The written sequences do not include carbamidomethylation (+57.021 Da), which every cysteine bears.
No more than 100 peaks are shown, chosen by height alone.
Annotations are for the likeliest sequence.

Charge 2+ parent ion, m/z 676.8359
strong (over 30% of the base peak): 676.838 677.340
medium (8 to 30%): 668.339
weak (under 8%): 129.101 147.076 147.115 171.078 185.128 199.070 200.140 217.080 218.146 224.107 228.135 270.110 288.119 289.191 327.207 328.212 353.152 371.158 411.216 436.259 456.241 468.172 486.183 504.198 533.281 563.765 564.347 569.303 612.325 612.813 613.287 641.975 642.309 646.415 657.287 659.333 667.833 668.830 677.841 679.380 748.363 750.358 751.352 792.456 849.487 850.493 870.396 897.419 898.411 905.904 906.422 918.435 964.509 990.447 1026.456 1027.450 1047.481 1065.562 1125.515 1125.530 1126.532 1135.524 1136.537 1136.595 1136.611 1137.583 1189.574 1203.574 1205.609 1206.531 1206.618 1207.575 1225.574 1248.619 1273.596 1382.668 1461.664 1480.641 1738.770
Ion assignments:
y1 +K 147.115
y2 +A 218.146
y3 +A 289.191
y4 +F 436.259
y5 +K 564.347
y6 +D 679.380
y7 +L 792.456
y8 +G 849.487
y9 +D 964.509
y10 +T 1065.562
y10++ 533.281
y11 +A 1136.595
y12++ +S 612.325
b2 +ES 217.080
b3 +A 288.119
b5 +TD 504.198
b11 1135.524
y1-H2O 129.101
y2-H2O 200.140
y12-H2O 1205.609
b2-H2O 199.070
b3-H2O 270.110
b4-H2O 371.158
b5-H2O 486.183
b10-NH3 1047.481
precursor-H2O++ 667.833
precursor++ 676.838
y8 isotope 850.493
b11 isotope 1136.537
y12-H2O isotope 1206.618
Assignment: ESATDGLDKFAAK (0.99)
PTMs: none | Formula: C58H93N15O22 | Monoisotopic mass: 1351.6620 Da | Mass error: -3.5 ppm | Cleavages seen: 12 of 12 | Neutral mass: 1351.657 Da | Order taken from the database: none

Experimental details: Sample details: organism: Schwanniomyces etchellsii; strain: CECT 11406; material: yeast cells. The digest was prepared with trypsin. The instrument in this experiment was TripleTOF 6600+.